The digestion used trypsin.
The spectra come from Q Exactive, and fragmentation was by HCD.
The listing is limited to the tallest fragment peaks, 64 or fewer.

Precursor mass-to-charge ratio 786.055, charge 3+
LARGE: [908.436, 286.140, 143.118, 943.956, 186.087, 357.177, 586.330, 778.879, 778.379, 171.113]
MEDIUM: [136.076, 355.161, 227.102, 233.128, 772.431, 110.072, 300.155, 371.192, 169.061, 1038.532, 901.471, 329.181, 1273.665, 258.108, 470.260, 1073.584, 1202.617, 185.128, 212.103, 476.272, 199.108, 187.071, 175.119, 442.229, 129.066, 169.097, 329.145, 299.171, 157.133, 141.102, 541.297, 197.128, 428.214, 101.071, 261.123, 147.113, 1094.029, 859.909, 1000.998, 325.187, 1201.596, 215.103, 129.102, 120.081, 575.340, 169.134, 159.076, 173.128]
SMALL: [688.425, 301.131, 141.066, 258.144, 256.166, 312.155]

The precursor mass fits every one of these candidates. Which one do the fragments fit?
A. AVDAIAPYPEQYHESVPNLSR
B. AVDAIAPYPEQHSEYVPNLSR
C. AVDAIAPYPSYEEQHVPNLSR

Candidate A.

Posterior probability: 99%
Identified fragments: Q immonium (101.071), H immonium (110.072), Y immonium (136.076), AP-CO internal (141.102), a2+ (143.118), AI-CO internal (157.133), DA-CO internal (159.076), AP internal (169.097), VP-CO internal (169.134), b2+ (171.113), y1+ (175.119), AI internal (185.128), DA internal (187.071), VP internal (197.128), PE-CO internal (199.108), PN internal (212.103), VD internal (215.103), PE internal (227.102), PY-CO internal (233.128), AIA internal (256.166), EQ internal (258.108), a3+ (258.144), PY internal (261.123), b3+ (286.140), DAI internal (300.155), YH internal (301.131), PNL internal (325.187), a4+ (329.181), PEQ internal (355.161), b4+ (357.177), DAIA internal (371.192), b5+ (470.260), b6+ (541.297), y5+ (586.330), y7+ (772.431), y13++ (778.379), y13++ M+1 (778.879), y14++ (859.909), y8+ (901.471), y15++ (908.436), y16++ (943.956), y9+ (1038.532), y10+ (1201.596)